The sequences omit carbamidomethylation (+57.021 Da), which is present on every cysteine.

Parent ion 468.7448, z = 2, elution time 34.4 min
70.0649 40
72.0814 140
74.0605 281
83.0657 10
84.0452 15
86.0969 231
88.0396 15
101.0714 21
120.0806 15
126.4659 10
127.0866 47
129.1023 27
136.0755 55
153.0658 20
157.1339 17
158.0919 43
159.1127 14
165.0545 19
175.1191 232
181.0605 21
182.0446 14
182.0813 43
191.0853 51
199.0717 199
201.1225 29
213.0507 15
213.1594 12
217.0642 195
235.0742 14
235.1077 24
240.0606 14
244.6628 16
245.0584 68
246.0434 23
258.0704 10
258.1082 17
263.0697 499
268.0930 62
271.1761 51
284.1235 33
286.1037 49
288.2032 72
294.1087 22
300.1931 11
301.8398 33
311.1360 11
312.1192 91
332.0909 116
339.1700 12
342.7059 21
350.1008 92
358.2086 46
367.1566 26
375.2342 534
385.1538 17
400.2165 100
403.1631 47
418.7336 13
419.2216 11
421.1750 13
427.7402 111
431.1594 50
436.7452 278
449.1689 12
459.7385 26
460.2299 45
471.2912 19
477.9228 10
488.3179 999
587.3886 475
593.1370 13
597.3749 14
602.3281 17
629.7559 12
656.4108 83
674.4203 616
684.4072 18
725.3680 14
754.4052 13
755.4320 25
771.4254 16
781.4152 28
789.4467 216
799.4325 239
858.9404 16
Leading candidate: M(ox)DSVLSLR 0.99
Modified residues: oxidation on M1; Elemental formula: C38H69N11O14S; Calculated monoisotopic mass: 935.4746 Da; Precursor error: +0.5 ppm; Bonds covered: 7 of 7; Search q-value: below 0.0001; Residues whose order the peaks leave open: none
Peak annotations: 72.0814 imm(V), 86.0969 imm(L/I), 88.0396 imm(D), 158.0919 y1-NH3, 175.1191 y1, 199.0717 b2-CH4SO, 201.1225 int. LS, 213.1594 int. VL, 235.0742 a2, 244.6628 y4++, 245.0584 b2-H2O, 263.0697 b2, 271.1761 y2-NH3, 286.1037 b3-CH4SO, 288.2032 y2, 300.1931 int. SVL, 332.0909 b3-H2O, 350.1008 b3, 358.2086 y3-NH3, 375.2342 y3, 421.1750 a4, 431.1594 b4-H2O, 436.7452 prec-CH4SO++, 449.1689 b4, 459.7385 prec-H2O++, 460.2299 prec-NH3++, 471.2912 y4-NH3, 488.3179 y4, 587.3886 y5, 656.4108 y6-H2O, 674.4203 y6, 789.4467 y7

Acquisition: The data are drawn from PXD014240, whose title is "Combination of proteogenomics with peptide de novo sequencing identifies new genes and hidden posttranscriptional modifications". Organism: Sordaria macrospora. Sample details: strain: R19027 (wild type); genotype: wild type; genome: PRJNA391581; material: mycelium; time: 7 days; medium: BMM liquid medium; method: trypsin digestion, pH 8. Proteins were digested with trypsin.